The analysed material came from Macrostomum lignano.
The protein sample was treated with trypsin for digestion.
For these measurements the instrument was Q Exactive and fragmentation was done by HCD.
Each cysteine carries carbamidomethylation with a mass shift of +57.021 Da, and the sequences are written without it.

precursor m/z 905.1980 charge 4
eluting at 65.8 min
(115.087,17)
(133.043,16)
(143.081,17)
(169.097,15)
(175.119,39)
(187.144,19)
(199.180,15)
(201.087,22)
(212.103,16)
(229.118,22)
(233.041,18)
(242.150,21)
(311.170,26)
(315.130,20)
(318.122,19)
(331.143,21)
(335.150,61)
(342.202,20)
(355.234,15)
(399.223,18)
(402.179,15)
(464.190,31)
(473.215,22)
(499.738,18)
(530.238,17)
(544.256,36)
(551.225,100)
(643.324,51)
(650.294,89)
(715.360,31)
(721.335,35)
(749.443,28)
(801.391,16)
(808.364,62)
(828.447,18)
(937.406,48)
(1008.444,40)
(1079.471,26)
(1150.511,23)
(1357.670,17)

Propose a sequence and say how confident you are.
LGCAAAVSAASGLLDLLLQTLDNEAAAAESAVSECR
Certainty: high, 99%

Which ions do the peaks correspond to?
| m/z | ion |
|---|---|
| 115.09 | int. AA-CO |
| 133.04 | imm(C(cam)) |
| 143.08 | int. AA |
| 175.12 | y1 |
| 201.09 | int. EA |
| 229.12 | int. LD |
| 242.15 | int. LQ |
| 315.13 | int. NEA |
| 318.12 | y2-NH3 |
| 331.14 | b3 |
| 335.15 | y2 |
| 342.20 | int. LLD |
| 355.23 | int. LLQ |
| 399.22 | int. GLLD |
| 402.18 | b4 |
| 464.19 | y3 |
| 473.22 | b5 |
| 544.26 | b6 |
| 551.23 | y4 |
| 643.32 | b7 |
| 650.29 | y5 |
| 721.34 | y6 |
| 801.39 | b9 |
| 808.36 | y7 |
| 937.41 | y8 |
| 1008.44 | y9 |
| 1079.47 | y10 |
| 1150.51 | y11 |
| 1357.67 | b15 |

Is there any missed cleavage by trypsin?
None were missed.

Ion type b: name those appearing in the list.
b3, b4, b5, b6, b7, b9 and b15.

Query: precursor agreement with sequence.
Theory gives m/z 905.2001; the error is then -2.3 ppm.